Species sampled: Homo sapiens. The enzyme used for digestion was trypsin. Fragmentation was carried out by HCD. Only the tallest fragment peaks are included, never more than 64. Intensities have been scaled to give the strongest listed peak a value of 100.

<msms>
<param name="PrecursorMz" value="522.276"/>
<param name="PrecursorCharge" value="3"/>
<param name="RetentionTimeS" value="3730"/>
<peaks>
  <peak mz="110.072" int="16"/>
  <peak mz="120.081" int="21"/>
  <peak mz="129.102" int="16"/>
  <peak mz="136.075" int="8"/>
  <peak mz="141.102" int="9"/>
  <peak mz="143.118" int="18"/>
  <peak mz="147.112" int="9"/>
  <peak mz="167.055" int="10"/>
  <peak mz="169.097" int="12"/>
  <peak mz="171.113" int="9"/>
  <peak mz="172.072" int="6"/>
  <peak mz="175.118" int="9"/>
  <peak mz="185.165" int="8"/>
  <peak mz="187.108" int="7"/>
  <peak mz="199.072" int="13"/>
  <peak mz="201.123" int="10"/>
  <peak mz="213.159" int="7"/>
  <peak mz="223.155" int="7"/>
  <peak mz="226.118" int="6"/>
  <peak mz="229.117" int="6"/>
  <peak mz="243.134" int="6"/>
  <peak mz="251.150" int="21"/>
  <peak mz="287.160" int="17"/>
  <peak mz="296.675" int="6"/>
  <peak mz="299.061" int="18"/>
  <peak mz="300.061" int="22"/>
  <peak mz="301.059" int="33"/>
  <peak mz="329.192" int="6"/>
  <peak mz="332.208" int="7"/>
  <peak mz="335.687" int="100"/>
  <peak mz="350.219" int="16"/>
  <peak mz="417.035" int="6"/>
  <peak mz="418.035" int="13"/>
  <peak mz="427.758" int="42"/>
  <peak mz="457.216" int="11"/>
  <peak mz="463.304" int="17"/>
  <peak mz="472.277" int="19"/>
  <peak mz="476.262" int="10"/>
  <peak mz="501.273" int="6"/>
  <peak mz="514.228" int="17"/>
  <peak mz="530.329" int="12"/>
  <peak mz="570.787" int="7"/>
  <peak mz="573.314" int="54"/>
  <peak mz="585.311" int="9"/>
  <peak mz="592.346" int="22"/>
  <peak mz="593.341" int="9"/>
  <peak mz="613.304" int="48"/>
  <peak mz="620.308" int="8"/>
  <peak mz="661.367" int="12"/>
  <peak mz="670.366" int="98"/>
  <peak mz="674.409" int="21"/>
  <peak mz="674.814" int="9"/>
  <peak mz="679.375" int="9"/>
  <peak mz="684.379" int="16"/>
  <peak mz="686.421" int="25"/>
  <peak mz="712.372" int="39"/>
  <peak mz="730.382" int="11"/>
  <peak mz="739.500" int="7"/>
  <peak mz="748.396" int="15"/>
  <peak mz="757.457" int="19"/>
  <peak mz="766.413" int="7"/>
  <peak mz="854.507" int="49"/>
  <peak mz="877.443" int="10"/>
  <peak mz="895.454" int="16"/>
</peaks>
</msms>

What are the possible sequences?
HLVLESSEPPFGPR - 99%

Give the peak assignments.
- immonium H, 110.072
- immonium F, 120.081
- y1, 175.118
- internal LV-CO, 185.165
- internal LV, 213.159
- a2, 223.155
- internal LE, 243.134
- b2, 251.150
- y5^2, 287.160
- b5^2, 296.675
- y3, 329.192
- b3-H2O, 332.208
- y6^2, 335.687
- b3, 350.219
- b4, 463.304
- y4, 476.262
- y5, 573.314
- b5, 592.346
- b6-H2O, 661.367
- y6, 670.366
- b6, 679.375
- b7-H2O, 748.396
- b7, 766.413
- b8-H2O, 877.443
- b8, 895.454

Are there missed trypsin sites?
No site was missed.

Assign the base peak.
mz=335.687; ion=y6^2; description=the last 6 residues (PPFGPR), charge 2+

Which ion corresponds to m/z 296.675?
What appears at m/z 296.675 is b5^2, namely the first 5 residues (HLVLE), charge 2+.